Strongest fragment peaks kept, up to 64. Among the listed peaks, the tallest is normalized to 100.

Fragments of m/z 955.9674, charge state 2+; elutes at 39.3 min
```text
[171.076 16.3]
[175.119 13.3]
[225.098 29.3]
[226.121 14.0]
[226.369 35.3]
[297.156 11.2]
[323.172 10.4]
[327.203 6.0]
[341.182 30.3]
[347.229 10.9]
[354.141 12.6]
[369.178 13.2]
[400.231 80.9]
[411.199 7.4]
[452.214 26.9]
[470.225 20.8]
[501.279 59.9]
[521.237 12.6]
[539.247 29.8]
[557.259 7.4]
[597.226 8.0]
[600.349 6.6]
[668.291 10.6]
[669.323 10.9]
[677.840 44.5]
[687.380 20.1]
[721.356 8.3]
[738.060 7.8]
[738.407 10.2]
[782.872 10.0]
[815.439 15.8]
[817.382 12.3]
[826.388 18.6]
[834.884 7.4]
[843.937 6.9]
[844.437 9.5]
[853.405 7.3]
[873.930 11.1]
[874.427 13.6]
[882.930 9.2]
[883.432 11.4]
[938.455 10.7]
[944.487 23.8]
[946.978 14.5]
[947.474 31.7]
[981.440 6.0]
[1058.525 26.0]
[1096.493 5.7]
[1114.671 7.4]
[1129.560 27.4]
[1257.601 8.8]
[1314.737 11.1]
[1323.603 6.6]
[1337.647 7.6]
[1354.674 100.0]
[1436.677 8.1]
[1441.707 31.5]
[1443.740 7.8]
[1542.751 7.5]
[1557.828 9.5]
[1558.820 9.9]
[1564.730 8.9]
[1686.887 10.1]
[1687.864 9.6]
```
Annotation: y12 (1354.674), y3 (400.231), y4 (501.279), y12++ (677.840), y13 (1441.707), a4 (341.182), b6-H2O (539.247), y10 (1129.560), b5-H2O (452.214), y9 (1058.525), y8 (944.487), b5 (470.225), y6 (687.380), y7 (815.439), int PQ (226.121), y1 (175.119), b4 (369.178), int PQA (297.156), y12-NH3++ (669.323), y13++ (721.356), y12-NH3 (1337.647), y14 (1542.751), int PQAN (411.199), b6 (557.259), b9 (853.405), y5 (600.349), b11 (1096.493)
Putative peptide: [Gln->pyro-Glu]-QGSITSPQANEQSVTPQR
Conf.: secure
PTMs: cyclisation to pyroglutamate on the N-terminus
Monoisotopic mass: 1909.9130 Da
Mass error: +3.8 ppm
Intensity explained: 60%
Backbone bonds with an ion: 12 of 17
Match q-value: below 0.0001
Source protein: Serine/arginine repetitive matrix protein 2 (SRRM2, Q9UQ35)
Protein positions: 852-869
Species: Homo sapiens
Precursor neutral mass: 1909.920 Da
Order not fixed by the main ion series: Q1-I4, P7-Q8, P16-Q17

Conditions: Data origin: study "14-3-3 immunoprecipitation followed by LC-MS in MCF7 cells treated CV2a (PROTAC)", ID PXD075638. The sample derives from Homo sapiens. The sample: strain: MCF7; material: cells; extract: pan-14-3-3 immunoprecipitation. The digest was prepared with trypsin. Run on Orbitrap Exploris 480, fragmented with HCD.